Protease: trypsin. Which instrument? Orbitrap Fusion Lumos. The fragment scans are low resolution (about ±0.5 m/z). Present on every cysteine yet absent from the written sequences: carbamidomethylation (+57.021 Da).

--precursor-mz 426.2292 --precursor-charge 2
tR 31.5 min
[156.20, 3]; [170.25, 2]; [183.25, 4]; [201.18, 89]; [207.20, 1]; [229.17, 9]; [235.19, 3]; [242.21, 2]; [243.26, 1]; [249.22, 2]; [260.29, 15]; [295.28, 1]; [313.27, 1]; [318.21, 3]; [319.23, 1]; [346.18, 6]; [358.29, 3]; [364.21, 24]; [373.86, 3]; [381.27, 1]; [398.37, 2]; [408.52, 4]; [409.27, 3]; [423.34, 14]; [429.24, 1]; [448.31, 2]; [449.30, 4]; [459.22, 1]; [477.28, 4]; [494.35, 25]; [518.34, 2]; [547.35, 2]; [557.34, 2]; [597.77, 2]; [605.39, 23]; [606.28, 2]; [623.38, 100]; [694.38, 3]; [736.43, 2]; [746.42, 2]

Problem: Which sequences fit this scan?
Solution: DIEAYLK
Est. probability: 99%
Alternatives: none close

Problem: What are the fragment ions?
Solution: 201.18 a(2) | 229.17 b(2) | 242.21 y(2)-H2O | 260.29 y(2) | 358.29 b(3) | 423.34 y(3) | 429.24 b(4) | 477.28 y(4)-NH3 | 494.35 y(4) | 605.39 y(5)-H2O | 606.28 y(5)-H2O isotope | 623.38 y(5)